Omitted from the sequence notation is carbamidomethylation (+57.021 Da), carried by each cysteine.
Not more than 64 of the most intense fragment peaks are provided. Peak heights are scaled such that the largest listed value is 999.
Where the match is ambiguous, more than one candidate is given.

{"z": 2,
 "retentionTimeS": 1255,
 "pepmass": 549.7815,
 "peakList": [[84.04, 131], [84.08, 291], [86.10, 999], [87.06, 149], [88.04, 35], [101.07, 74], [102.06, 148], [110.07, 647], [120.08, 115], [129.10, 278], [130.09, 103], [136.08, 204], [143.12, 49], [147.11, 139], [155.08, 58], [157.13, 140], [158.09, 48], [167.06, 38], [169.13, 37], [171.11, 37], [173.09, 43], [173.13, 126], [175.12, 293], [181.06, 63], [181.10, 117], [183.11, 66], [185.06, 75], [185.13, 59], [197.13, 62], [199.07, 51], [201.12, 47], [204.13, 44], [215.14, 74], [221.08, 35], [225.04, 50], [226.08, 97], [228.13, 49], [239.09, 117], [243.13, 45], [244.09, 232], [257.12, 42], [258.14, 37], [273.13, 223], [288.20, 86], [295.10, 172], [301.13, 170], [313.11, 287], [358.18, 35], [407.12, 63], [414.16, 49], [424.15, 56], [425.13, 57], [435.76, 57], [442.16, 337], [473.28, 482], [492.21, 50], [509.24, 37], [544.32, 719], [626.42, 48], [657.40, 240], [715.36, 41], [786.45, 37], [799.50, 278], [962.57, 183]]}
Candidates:
1. [Gln->pyro-Glu]-QSNELAGQIR: very strong
Mods: cyclisation to pyroglutamate on the N-terminus
Elemental formula: C45H75N15O17
Precursor mass error: +1.7 ppm
Matched intensity: 56%
Cleavages seen: 7 of 9
From protein: Peptidase M23 (Cthe_1858, A3DGK0)
Location: 226-235
Measured neutral mass: 1097.548 Da
Order taken from the database: Q1-S2, G7-Q8
Marked peaks: 84.04 (a1); 86.10 (L/I immonium); 87.06 (N immonium); 101.07 (Q immonium); 102.06 (E immonium); 157.13 (LA-CO internal); 158.09 (y1-NH3); 175.12 (y1); 181.06 (b2-H2O); 185.13 (LA internal); 199.07 (b2); 215.14 (EL-CO internal); 226.08 (NE-H2O internal); 243.13 (EL internal); 244.09 (NE internal); 257.12 (AGQ internal); 288.20 (y2); 295.10 (b3-H2O); 313.11 (b3); 414.16 (a4); 424.15 (b4-H2O); 425.13 (b4-NH3); 442.16 (b4); 473.28 (y4); 544.32 (y5); 657.40 (y6); 786.45 (y7)

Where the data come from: Recorded for this sample: organism: SEM1b microbial consortium (Ruminiclostridium thermocellum, Coprothermobacter proteolyticus, Methanothermobacter thermautotrophicus and others); material: cells from culture; medium: spruce cellulose medium; time: 13 h. Cleaved with trypsin. Instrument = Q Exactive; fragmentation = HCD.